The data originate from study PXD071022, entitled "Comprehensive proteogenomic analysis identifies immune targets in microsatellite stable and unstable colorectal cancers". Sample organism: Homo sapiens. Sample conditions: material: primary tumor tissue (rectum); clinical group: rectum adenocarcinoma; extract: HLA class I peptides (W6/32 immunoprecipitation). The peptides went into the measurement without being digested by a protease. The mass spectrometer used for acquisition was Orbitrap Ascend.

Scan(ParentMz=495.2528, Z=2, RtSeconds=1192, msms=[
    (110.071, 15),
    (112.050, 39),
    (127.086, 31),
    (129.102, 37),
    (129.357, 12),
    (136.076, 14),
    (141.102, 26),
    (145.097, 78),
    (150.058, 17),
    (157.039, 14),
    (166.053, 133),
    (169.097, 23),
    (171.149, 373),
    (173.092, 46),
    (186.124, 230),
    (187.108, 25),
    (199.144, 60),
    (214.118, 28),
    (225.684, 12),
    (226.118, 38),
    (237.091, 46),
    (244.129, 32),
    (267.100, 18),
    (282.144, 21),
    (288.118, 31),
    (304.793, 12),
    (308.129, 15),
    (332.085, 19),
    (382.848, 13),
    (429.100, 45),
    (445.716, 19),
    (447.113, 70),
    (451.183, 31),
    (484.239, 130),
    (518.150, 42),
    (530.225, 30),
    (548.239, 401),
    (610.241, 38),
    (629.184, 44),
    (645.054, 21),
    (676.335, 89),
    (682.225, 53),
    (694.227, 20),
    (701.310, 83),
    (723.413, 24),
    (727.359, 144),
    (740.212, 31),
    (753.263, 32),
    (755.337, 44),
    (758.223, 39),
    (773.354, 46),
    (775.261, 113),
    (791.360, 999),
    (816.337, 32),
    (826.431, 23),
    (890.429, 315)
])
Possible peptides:
1. VVDKPPSTM(ox) [near certain]
Mods: oxidation on M9; Calculated monoisotopic mass: 988.4899 Da; Intensity explained: 65%; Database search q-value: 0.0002; Source protein: Gamma-adducin (ADD3, Q9UEY8); Protein positions: 530-538; Species: Homo sapiens; Precursor neutral mass: 988.491 Da
Matched peaks: 166.053 y1, 171.149 a2, 199.144 b2, 244.129 DK internal, 267.100 y2, 282.144 PPS internal, 445.716 y8++, 451.183 y4, 484.239 y5-CH4SO, 530.225 y5-H2O, 548.239 y5, 676.335 y6, 727.359 y7-CH4SO, 773.354 y7-H2O, 791.360 y7, 826.431 y8-CH4SO, 890.429 y8